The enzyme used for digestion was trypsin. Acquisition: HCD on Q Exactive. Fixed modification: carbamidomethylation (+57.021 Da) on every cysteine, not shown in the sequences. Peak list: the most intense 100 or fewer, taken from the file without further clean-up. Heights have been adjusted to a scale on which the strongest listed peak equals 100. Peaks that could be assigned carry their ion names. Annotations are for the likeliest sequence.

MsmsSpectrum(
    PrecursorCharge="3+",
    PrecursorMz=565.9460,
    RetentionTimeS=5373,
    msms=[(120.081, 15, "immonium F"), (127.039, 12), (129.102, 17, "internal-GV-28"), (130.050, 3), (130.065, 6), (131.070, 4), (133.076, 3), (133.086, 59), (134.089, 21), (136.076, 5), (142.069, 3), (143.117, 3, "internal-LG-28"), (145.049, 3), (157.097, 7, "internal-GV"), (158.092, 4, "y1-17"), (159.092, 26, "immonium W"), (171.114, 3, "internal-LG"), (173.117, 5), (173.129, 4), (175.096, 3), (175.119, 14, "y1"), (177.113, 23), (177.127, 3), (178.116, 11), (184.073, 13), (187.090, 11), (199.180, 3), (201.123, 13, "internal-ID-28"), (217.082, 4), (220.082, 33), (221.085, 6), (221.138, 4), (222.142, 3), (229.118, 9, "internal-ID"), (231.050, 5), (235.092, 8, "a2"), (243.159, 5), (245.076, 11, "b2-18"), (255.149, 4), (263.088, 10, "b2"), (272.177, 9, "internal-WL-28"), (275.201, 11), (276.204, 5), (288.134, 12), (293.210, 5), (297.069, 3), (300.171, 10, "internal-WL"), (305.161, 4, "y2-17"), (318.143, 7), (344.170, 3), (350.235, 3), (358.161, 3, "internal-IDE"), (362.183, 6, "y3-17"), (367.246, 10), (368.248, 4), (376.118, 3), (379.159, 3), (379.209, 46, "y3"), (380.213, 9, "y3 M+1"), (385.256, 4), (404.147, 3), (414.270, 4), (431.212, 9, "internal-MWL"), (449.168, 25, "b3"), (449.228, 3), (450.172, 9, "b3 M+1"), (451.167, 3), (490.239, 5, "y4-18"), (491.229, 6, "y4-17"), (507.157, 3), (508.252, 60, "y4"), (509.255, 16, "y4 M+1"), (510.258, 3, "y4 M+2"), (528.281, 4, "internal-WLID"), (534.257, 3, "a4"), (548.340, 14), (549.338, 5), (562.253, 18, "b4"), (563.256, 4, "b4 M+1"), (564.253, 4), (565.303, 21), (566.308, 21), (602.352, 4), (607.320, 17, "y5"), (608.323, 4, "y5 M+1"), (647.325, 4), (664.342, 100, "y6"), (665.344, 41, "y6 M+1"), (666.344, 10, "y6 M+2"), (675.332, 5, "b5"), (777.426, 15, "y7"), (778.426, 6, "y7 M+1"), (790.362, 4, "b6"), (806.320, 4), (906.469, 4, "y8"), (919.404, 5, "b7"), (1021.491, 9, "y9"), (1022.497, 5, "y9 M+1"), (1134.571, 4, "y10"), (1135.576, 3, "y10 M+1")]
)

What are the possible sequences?
MMWLIDELGVEGFR (almost certain, 99%)

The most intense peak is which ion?
The identity of the m/z 664.342 peak is y6: the last 6 residues (GVEGFR), charge 1+.

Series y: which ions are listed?
y1, y3, y4, y5, y6, y7, y8, y9 and y10.

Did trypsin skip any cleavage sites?
Missed cleavages: none.

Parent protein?
Ferredoxin--nitrite reductase, chloroplastic (NIR1, Q39161, Arabidopsis thaliana), residues 333 to 346; it is shared, with other genes numbering 11.